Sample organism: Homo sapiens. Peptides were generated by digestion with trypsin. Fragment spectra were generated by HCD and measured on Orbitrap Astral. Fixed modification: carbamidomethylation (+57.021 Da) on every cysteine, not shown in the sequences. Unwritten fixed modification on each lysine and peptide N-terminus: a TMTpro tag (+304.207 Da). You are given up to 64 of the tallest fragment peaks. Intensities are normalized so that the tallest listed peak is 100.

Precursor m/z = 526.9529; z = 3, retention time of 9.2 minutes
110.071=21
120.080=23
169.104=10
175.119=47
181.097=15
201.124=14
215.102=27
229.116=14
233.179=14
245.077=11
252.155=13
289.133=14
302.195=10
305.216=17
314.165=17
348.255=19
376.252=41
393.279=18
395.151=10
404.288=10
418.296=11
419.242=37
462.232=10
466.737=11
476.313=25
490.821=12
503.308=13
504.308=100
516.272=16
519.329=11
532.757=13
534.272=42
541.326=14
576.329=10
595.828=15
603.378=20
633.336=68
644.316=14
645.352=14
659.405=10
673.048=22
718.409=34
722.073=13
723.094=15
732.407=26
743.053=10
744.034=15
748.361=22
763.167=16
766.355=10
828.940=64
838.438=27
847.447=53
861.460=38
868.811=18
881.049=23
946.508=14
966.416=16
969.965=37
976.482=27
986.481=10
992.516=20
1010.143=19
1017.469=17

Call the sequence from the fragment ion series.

Converting the precursor at m/z 526.9529 (3+) to neutral mass gives 1577.837 Da.

y-ion ladder, read starting at the C-terminus, from H2O plus a proton (19.018):
y1 175.119: +156.101 = R
y3 419.242: +244.123 = perhaps F + P, or L/I + M (order unknown)
y4 534.272: +115.030 = D
y5 633.336: +99.064 = V
y6 732.407: +99.071 = V
y7 861.460: +129.053 = E
y8 976.482: +115.022 = D
The gap from the last y ion to the whole peptide (MH+) is 602.36, which corresponds to unidentified residues

Series: b; read from: N-terminus; start: a proton (1.007):
b1 376.252: +375.245 = A with the terminal +304.21
b2 504.308: +128.056 = Q
b3 603.378: +99.070 = V
b4 718.409: +115.031 = D
b5 847.447: +129.038 = E
b6 946.508: +99.061 = V

These steps get as far as AQVDEVVD[244.123]R, leaving the gaps open.

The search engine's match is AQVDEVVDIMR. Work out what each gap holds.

244.123 = IM (calculated 244.125)
Whole peptide: calculated 1577.841 Da, measured 1577.837.

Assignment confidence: 99%
Identified fragments: 175.12 (y1), 201.12 (int(EV-28)), 215.10 (int(VD)), 229.12 (int(EV)), 245.08 (int(DE)), 289.13 (y2-17), 305.22 (intact tag), 348.26 (a1), 376.25 (b1), 419.24 (y3), 476.31 (a2), 504.31 (b2), 534.27 (y4), 603.38 (b3), 633.34 (y5), 718.41 (b4), 732.41 (y6), 847.45 (b5), 861.46 (y7), 946.51 (b6), 976.48 (y8)